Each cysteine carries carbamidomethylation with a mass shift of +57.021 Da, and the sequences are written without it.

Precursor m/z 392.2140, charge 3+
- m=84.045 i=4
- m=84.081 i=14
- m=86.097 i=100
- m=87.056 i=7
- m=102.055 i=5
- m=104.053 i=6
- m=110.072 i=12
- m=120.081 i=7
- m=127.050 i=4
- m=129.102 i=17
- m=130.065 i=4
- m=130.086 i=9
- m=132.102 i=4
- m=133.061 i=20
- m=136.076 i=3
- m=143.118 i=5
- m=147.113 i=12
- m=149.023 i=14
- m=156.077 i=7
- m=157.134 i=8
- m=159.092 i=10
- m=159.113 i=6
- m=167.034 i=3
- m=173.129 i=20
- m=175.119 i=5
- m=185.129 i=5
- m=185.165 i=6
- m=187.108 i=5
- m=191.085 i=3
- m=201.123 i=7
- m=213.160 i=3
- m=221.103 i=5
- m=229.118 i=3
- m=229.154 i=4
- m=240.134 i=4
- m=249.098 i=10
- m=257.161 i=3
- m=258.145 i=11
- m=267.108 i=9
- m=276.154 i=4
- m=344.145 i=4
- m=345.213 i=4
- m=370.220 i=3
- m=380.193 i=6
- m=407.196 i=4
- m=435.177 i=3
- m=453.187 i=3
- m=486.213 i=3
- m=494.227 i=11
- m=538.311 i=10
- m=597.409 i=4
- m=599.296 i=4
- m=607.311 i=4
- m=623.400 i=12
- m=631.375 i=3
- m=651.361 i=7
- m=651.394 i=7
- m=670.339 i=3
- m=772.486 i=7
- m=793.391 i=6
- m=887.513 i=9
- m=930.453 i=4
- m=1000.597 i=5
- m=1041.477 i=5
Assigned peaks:
- Imm-Q-NH3, 84.05
- Imm-K-NH3, 84.08
- Imm-L/I, 86.10
- y1-H2O, 129.10
- y1-NH3, 130.09
- y1, 147.11
- a2, 173.13
- b2, 201.12
- y2-H2O, 257.16
- y2-NH3, 258.15
- int LDD, 344.15
- y5, 631.38
Shortlist:
* SLDDIIKDQK [probable, 85%]
Monoisotopic mass: 1173.6241 Da
Precursor error: -3.4 ppm
Intensity explained: 40%
Protein: UAP56-interacting factor (NEMVEDRAFT_v1g247672, A7SVP5)
Measured neutral mass: 1173.620 Da

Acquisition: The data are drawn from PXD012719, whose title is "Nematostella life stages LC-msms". organism=Nematostella vectensis. The protease used was trypsin. MS/MS acquired on Q Exactive. Charge deconvolution was applied to those fragments whose charge was readable.